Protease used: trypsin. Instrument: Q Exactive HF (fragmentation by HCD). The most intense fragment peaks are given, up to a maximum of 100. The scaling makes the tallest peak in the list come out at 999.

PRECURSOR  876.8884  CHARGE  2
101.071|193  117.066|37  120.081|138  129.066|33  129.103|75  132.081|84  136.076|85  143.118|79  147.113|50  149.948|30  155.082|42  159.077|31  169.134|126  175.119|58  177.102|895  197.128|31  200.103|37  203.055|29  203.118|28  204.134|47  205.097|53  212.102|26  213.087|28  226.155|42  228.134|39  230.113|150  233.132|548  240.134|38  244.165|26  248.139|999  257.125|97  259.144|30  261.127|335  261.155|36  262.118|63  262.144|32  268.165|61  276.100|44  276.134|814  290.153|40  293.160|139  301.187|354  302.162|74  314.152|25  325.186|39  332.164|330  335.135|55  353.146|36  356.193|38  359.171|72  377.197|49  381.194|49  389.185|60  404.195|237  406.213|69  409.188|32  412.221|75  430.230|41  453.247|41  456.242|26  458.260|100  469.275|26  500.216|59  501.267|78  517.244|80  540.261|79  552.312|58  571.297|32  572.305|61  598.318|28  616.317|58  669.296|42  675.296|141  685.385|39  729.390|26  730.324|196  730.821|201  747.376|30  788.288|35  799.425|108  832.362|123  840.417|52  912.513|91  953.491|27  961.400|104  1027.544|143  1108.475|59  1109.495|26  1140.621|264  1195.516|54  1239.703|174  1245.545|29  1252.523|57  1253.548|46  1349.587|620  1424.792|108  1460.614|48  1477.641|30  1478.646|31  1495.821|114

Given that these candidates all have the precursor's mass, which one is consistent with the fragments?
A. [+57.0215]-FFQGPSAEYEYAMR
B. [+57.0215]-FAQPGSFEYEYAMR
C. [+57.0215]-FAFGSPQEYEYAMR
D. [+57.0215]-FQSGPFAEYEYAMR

Chosen: B ([+57.0215]-FAQPGSFEYEYAMR). b and y ion matches: 7 for A, 15 for B, 9 for C and 7 for D.

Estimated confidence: 90%
Assignments: 101.071 (imm Q) | 120.081 (imm F) | 136.076 (imm Y) | 155.082 (PG internal) | 175.119 (y1) | 177.102 (a1) | 200.103 (AQ internal) | 205.097 (b1) | 248.139 (a2) | 276.134 (b2) | 377.197 (y3) | 389.185 (PGSF internal) | 404.195 (b3) | 540.261 (y4) | 669.296 (y5) | 675.296 (y11++) | 730.324 (y12-H2O++) | 730.821 (y12-NH3++) | 832.362 (y6) | 961.400 (y7) | 1108.475 (y8) | 1195.516 (y9) | 1252.523 (y10) | 1349.587 (y11) | 1460.614 (y12-NH3) | 1477.641 (y12) | 1478.646 (y12 isotope)